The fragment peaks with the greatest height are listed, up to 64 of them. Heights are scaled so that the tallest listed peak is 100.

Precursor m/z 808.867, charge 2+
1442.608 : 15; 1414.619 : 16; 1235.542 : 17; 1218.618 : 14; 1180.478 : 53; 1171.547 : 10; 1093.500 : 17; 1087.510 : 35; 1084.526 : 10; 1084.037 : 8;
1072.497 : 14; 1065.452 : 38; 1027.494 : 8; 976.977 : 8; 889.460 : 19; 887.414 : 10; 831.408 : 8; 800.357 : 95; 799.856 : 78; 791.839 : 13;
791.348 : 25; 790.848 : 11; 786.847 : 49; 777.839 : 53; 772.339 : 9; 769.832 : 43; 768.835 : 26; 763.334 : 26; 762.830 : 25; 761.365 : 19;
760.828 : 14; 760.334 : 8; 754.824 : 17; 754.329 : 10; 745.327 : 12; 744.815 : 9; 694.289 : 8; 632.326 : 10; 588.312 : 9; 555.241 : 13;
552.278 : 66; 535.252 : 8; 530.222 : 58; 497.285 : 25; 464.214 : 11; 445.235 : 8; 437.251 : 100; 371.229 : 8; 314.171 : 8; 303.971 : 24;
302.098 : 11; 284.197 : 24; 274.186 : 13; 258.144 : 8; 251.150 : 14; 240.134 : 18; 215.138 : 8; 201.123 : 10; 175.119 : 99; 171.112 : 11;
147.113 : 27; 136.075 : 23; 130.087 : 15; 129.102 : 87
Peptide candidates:
1) KTYDSYLGDDYVR + a sodium ion in place of a proton (+21.982 Da) (site open): 90%
Protein: Serotransferrin (TF, Q29443); Species: Bos taurus
Fragment matches: 136.075 imm. Y, 171.112 internal-LG, 175.119 y(1), 274.186 y(2), 437.251 y(3), 530.222 b(4), 535.252 y(4)-NH3, 552.278 y(4), 694.289 y(11) 2+, 744.815 y(12) 2+, 799.856 precursor-H2O 2+, 800.357 precursor-NH3 2+, 1065.452 b(9), 1087.510 y(9), 1180.478 b(10), 1414.619 a(12), 1442.608 b(12)

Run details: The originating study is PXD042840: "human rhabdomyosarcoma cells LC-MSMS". The biological material was derived from Homo sapiens. Sample details: strain: RD cell line; EV-A71 strain H; material: cells; medium: DMEM with 2% FBS; treatment: EV-A71 infection + vehicle (PBS); dose: MOI 0.01; time: 24 h. Digestion of the proteins employed trypsin. Run on Q Exactive HF, fragmented with HCD.